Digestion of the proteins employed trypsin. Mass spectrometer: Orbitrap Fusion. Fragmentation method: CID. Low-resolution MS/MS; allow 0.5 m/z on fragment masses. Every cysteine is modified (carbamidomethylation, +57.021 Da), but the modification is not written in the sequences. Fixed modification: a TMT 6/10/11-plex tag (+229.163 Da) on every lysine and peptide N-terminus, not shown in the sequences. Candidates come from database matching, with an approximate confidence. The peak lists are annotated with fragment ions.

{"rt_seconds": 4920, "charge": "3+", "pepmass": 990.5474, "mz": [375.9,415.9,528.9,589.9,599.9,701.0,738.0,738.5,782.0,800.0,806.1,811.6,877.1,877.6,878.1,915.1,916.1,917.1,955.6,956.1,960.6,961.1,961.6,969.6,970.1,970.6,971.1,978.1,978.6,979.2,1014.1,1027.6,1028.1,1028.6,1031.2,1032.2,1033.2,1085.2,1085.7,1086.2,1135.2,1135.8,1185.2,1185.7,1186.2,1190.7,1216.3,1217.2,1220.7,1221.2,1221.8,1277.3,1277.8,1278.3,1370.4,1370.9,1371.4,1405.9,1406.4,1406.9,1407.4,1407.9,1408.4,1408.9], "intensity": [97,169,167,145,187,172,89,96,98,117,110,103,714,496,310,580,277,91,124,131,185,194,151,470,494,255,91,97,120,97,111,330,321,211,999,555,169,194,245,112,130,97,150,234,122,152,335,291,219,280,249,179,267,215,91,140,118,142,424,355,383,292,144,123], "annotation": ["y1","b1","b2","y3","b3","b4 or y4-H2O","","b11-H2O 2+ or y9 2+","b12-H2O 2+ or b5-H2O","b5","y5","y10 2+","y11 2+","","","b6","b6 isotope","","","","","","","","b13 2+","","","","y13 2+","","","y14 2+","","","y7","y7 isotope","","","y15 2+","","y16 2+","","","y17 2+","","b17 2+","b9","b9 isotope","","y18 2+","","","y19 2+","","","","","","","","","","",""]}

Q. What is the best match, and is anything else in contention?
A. {"WLATVDVSDMFSKPQSETLK": "near certain"}

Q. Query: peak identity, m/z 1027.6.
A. That peak, m/z 1027.6, is y14 2+: the last 14 residues (VSDMFSKPQSETLK), charge 2+.

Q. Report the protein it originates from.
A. Collagen alpha-5(IV) chain (COL4A5, P29400), residues 1648 to 1667.

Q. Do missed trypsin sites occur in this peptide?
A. There are none.

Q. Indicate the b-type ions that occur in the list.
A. b1, b2, b3, b5, b6, b9, b13 and b17.